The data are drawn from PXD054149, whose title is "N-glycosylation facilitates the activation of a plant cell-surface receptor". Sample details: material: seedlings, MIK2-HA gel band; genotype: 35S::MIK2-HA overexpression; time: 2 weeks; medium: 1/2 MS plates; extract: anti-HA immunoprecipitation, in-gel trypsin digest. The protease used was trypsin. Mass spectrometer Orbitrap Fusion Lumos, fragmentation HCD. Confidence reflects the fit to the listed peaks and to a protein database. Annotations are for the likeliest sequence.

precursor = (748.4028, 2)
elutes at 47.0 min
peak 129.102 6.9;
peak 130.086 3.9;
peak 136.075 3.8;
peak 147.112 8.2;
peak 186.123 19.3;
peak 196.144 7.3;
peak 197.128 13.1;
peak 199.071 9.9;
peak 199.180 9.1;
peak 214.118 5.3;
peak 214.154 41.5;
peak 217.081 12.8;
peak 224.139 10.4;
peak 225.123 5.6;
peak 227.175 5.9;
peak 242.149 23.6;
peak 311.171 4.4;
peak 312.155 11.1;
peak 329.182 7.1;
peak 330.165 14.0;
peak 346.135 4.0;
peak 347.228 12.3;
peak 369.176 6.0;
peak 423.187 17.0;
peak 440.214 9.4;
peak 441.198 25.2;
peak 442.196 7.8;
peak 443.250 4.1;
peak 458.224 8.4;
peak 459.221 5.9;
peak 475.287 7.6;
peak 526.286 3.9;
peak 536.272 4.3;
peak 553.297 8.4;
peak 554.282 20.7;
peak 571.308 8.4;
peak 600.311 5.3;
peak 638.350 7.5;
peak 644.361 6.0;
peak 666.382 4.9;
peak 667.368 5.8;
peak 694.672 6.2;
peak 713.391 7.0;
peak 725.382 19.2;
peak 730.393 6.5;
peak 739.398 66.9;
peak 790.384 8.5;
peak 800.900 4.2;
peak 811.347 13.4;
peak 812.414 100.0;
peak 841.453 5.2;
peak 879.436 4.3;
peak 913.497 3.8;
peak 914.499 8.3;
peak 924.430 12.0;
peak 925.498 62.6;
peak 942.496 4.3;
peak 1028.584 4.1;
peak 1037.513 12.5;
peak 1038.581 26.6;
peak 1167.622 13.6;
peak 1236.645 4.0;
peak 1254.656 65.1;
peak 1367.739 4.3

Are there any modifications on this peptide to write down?
None.

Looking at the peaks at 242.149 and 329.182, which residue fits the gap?
The two peaks differ by 87.033; this matches serine (S), residue mass 87.032.

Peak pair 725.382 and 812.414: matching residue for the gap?
Peak-to-peak difference 87.032; matches serine (S), residue mass 87.032.

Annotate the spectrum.
129.102	y1-H2O
130.086	y1-NH3
136.075	Y immonium
147.112	y1
199.071	int(SE-H2O)
199.180	int(LI-CO)
214.154	a2
217.081	int(SE)
224.139	b2-H2O
225.123	b2-NH3
227.175	int(LI)
242.149	b2
311.171	b3-H2O
312.155	b3-NH3
329.182	b3
330.165	int(LSE)
347.228	y3
440.214	b4-H2O
441.198	b4-NH3
443.250	int(LSEL)
458.224	b4
475.287	y4
553.297	b5-H2O
554.282	b5-NH3
571.308	b5
638.350	y5
666.382	b6-H2O
667.368	b6-NH3
725.382	y6
739.398	parent-H2O^2
812.414	y7
925.498	y8
1038.581	y9
1167.622	y10
1236.645	y11-H2O
1254.656	y11
1367.739	y12

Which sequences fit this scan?
1) QLSELISSYQSLK | 99%

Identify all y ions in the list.
y1, y3, y4, y5, y6, y7, y8, y9, y10, y11 and y12.

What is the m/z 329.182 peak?
The annotation at m/z 329.182 is b3, which stands for the first 3 residues (QLS), charge 1+.

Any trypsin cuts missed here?
There are none.

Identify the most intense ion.
It is y7 at m/z 812.414: the last 7 residues (SSYQSLK), charge 1+.